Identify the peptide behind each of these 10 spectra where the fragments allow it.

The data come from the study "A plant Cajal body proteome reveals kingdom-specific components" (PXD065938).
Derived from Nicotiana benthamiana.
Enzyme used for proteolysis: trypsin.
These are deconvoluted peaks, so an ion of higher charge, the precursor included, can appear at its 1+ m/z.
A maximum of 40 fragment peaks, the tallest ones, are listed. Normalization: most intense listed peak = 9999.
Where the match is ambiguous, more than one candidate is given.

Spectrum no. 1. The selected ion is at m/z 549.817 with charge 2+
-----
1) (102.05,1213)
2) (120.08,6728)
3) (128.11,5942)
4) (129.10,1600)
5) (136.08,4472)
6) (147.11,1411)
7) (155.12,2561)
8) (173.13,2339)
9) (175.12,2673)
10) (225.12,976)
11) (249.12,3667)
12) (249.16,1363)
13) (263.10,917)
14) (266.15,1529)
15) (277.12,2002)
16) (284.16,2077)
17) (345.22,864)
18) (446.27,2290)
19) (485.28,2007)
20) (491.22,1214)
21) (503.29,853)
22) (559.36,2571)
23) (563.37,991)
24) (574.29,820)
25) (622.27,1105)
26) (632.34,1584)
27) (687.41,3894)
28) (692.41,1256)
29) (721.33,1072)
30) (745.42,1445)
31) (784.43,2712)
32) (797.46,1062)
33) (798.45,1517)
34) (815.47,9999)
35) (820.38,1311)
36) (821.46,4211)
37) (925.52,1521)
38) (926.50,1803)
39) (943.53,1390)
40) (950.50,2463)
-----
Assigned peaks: 128.11 [a1] | 175.12 [y1] | 266.15 [b2-H2O] | 284.16 [b2] | 345.22 [y3] | 446.27 [y4] | 559.36 [y5] | 687.41 [y6] | 797.46 [y7-H2O] | 798.45 [y7-NH3] | 815.47 [y7] | 925.52 [y8-H2O] | 926.50 [y8-NH3] | 943.53 [y8]
Ranking:
1. [+42.0106]-LQQQLTAVR: 0.80

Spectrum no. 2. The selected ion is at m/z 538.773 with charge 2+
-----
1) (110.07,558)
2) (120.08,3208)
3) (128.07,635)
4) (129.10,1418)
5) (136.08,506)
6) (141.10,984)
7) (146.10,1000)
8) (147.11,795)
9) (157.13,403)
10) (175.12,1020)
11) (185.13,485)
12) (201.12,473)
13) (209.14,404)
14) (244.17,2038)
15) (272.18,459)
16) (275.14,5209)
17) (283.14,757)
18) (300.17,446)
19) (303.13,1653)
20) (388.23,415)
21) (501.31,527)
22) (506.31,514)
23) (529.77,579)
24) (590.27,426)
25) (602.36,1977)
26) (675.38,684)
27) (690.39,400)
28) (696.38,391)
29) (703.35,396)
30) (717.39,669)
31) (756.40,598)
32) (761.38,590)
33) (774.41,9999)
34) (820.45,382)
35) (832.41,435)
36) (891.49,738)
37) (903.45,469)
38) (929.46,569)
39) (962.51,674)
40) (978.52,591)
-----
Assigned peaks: 120.08 [imm F] | 146.10 [a1] | 175.12 [y1] | 275.14 [a2] | 303.13 [b2] | 388.23 [y3] | 501.31 [y4] | 529.77 [precursor-H2O++] | 602.36 [y5] | 717.39 [y6] | 756.40 [y7-H2O] | 774.41 [y7] | 903.45 [y8]
Ranking:
1. [+26.0157]-FEGDTLVNR: 0.75

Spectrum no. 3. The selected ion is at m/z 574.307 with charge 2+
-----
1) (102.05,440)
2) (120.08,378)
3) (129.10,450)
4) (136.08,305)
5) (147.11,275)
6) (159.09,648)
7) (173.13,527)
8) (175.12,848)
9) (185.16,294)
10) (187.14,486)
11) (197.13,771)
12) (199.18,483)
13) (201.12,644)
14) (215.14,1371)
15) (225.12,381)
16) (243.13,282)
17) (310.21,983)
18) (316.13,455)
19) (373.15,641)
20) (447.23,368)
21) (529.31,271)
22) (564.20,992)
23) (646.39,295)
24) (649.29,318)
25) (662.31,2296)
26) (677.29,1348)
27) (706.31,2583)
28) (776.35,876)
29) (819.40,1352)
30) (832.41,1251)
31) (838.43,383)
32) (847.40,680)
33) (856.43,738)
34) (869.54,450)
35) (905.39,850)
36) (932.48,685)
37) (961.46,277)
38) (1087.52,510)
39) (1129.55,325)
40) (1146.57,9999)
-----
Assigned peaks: 175.12 [y1] | 187.14 [a2] | 197.13 [b2-H2O] | 215.14 [b2] | 310.21 [b3-H2O] | 447.23 [y4] | 649.29 [y6] | 706.31 [y7] | 819.40 [y8] | 932.48 [y9]
Ranking:
1. LTLIGSDGSQR isolated at M+1: 0.90
Molecular formula: C47H83N15O18; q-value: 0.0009; Stretches of unproven order: L1-T2, S6-D7, G8-Q10

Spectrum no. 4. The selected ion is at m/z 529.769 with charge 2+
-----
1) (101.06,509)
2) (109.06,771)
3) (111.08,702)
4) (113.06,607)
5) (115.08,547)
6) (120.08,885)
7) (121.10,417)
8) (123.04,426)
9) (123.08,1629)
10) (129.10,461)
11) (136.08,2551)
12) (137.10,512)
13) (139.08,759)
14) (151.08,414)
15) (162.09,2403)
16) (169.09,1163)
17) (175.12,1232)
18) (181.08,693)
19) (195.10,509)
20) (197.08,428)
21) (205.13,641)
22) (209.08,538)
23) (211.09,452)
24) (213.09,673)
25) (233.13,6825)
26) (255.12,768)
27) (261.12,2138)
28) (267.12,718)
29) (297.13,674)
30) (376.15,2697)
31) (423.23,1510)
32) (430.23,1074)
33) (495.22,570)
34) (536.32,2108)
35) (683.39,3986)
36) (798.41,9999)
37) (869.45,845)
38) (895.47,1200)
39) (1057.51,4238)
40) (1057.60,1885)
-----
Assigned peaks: 120.08 [imm F] | 136.08 [imm Y] | 162.09 [a1] | 175.12 [y1] | 233.13 [a2] | 261.12 [b2] | 376.15 [b3] | 423.23 [y3] | 536.32 [y4] | 683.39 [y5] | 798.41 [y6] | 869.45 [y7]
Ranking:
1. [+26.0157]-YADFLTFR: 0.85
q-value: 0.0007; Stretches of unproven order: T6-F7

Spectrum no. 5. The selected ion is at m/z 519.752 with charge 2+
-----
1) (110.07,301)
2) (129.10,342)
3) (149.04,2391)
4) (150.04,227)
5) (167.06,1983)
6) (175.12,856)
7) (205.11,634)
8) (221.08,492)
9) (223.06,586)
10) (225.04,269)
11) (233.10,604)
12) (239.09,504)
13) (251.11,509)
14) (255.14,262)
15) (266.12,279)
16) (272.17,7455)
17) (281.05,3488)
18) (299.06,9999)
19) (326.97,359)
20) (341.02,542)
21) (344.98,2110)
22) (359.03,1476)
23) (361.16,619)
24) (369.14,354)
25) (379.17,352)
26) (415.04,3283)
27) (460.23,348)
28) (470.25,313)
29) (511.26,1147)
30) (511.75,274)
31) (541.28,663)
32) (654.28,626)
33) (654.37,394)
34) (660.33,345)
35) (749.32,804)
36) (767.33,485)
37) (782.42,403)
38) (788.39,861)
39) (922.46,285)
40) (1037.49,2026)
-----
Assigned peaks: 110.07 [imm H] | 175.12 [y1] | 233.10 [b2-H2O] | 251.11 [b2] | 255.14 [y2-NH3] | 272.17 [y2] | 361.16 [b3-H2O] | 379.17 [b3] | 460.23 [b4-H2O] | 660.33 [y6] | 749.32 [b7-H2O] | 767.33 [b7] | 788.39 [y7]
Ranking:
1. [+42.0106]-AHQVSSDPR: 0.85
Molecular formula: C42H67N15O16; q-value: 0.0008; Stretches of unproven order: A1-H2, V4-D7

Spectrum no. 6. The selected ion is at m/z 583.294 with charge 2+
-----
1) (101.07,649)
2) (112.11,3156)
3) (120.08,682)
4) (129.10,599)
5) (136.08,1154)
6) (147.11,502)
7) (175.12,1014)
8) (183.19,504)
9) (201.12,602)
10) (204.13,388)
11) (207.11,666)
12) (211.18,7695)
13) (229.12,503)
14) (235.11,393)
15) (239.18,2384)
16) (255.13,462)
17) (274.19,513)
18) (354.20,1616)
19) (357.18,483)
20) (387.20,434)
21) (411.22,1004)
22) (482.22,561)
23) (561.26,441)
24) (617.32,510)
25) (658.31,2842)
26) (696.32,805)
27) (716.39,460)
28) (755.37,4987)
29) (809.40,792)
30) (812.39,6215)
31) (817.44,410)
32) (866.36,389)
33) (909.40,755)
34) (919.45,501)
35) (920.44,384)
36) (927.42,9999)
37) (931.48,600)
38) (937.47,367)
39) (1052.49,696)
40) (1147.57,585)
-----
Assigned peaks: 175.12 [y1] | 201.12 [LD-CO internal] | 211.18 [a2] | 229.12 [LD internal] | 239.18 [b2] | 354.20 [b3] | 387.20 [y3] | 411.22 [b4] | 561.26 [y5] | 658.31 [y6] | 755.37 [y7] | 812.39 [y8] | 909.40 [y9-H2O] | 927.42 [y9]
Ranking:
1. [+26.0157]-VLDGPPSSPDR: 0.80

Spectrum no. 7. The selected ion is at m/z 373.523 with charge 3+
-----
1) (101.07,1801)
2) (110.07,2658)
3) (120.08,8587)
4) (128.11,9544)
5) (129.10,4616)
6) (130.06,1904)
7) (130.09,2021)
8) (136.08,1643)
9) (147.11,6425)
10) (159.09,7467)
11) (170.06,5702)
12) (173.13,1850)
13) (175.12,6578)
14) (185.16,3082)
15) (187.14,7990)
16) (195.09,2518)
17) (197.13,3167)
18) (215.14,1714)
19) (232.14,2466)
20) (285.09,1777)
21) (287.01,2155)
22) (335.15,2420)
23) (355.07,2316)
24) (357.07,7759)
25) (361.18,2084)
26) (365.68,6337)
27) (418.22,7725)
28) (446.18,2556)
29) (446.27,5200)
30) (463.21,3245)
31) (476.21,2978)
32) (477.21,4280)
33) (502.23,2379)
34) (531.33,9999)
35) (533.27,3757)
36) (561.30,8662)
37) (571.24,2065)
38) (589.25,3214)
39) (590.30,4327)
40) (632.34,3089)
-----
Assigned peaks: 101.07 [imm Q] | 110.07 [imm H] | 120.08 [imm F] | 129.10 [a2] | 175.12 [y1] | 335.15 [y2] | 446.18 [y3-NH3] | 463.21 [y3]
Ranking:
1. VGHLTFQC[+57.0215]R isolated at M+1: 0.35

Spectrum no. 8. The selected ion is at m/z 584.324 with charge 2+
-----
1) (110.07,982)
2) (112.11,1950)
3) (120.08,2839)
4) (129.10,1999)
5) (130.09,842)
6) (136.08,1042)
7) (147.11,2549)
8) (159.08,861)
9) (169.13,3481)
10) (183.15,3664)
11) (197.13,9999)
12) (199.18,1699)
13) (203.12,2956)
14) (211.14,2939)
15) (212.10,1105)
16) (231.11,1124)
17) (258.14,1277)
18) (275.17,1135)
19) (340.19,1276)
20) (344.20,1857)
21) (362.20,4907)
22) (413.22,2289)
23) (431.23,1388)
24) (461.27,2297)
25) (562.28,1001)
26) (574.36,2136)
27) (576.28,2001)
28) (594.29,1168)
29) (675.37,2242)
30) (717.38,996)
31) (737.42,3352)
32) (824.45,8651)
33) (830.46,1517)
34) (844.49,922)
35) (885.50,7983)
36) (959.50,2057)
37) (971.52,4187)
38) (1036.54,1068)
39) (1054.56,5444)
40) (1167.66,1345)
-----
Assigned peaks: 112.11 [a1] | 120.08 [imm F] | 129.10 [y1-H2O] | 130.09 [y1-NH3] | 136.08 [imm Y] | 147.11 [y1] | 169.13 [a2] | 197.13 [b2] | 258.14 [y2-NH3] | 275.17 [y2] | 344.20 [b3] | 362.20 [y3] | 413.22 [b4-H2O] | 431.23 [b4] | 461.27 [y4] | 574.36 [y5] | 576.28 [b5-H2O] | 594.29 [b5] | 737.42 [y6] | 824.45 [y7] | 971.52 [y8]
Ranking:
1. [+26.0157]-IGFSYLVSQK: 0.30

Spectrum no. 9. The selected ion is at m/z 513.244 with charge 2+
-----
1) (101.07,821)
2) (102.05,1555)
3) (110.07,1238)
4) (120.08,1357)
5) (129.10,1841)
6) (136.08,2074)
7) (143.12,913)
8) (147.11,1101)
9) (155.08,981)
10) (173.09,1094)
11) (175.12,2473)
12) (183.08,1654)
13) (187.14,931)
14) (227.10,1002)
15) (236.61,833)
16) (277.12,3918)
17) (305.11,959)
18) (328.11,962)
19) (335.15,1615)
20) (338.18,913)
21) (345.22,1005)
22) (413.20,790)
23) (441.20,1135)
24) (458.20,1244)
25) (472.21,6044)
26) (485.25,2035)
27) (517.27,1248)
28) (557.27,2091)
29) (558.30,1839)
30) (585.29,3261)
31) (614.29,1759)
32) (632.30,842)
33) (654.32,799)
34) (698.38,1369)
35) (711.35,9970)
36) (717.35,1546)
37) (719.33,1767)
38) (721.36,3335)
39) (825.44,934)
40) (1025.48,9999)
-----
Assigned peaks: 102.05 [a1] | 110.07 [imm H] | 175.12 [y1] | 328.11 [b3] | 335.15 [y2] | 413.20 [a4] | 441.20 [b4] | 472.21 [y3] | 585.29 [y4] | 698.38 [y5] | 1025.48 [precursor]
Ranking:
1. ES[-18.0106]ELIHC[+57.0215]R: 0.35
2. E[-18.0106]SELIHC[+57.0215]R: 0.25
3. ESE[-18.0106]LIHC[+57.0215]R: 0.25
The site of the modification is ambiguous.

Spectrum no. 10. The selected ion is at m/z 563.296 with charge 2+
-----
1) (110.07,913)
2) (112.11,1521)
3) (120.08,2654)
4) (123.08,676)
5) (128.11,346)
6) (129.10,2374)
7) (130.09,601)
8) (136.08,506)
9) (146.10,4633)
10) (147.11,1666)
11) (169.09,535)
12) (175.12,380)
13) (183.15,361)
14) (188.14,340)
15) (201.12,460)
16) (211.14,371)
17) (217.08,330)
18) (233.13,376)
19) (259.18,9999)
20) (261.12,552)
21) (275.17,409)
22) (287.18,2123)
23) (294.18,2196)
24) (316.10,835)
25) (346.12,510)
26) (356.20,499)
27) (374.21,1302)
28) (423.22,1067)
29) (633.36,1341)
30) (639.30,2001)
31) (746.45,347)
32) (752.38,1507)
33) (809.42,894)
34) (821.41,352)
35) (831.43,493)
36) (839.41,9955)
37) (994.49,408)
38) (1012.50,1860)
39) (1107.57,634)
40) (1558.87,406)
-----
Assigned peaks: nothing assigned
Ranking: no peptide assigned